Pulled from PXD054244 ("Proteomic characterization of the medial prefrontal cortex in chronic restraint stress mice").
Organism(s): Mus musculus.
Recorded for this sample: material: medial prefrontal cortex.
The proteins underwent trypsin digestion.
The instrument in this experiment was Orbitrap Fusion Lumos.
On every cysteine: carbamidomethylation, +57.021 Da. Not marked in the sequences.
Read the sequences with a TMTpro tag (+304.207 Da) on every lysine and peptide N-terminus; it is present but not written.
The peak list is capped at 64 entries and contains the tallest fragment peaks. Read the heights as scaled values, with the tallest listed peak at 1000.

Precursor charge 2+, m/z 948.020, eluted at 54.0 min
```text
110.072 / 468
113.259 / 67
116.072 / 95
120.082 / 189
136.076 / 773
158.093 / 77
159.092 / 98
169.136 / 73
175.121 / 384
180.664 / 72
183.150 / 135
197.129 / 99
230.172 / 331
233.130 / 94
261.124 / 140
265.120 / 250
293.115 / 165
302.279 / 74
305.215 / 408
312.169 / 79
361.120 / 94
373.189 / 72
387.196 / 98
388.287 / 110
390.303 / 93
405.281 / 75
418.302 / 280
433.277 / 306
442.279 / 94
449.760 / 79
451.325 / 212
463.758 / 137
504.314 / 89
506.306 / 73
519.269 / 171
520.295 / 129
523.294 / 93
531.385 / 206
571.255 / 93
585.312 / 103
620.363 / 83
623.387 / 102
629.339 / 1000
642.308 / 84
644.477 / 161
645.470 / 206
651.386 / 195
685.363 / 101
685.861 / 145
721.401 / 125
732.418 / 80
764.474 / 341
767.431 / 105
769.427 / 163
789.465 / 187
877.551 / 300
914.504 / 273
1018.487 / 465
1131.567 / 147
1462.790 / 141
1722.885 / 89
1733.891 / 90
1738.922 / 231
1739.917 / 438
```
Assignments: {"175.121": "y1", "519.269": "y5", "1018.487": "y9", "1131.567": "y10", "1462.790": "y13", "433.277": "b1", "504.314": "b2", "651.386": "b3", "764.474": "b4", "877.551": "b5", "158.093": "y1-NH3", "405.281": "a1", "623.387": "a3", "361.120": "internal-CEA", "571.255": "internal-PICEA", "120.082": "imm. F", "305.215": "tag ion"}
Interpretation: QAFLLPICEAAAMR (very high, 99%)
Elemental formula: C78[13C]7H140N20[15N]2O22S2
Calculated monoisotopic mass: 1894.0130 Da
Bonds covered: 7 of 13
Species: Mus musculus
Precursor neutral mass: 1894.025 Da
Order not fixed by the main ion series: P6-E9, A10-M13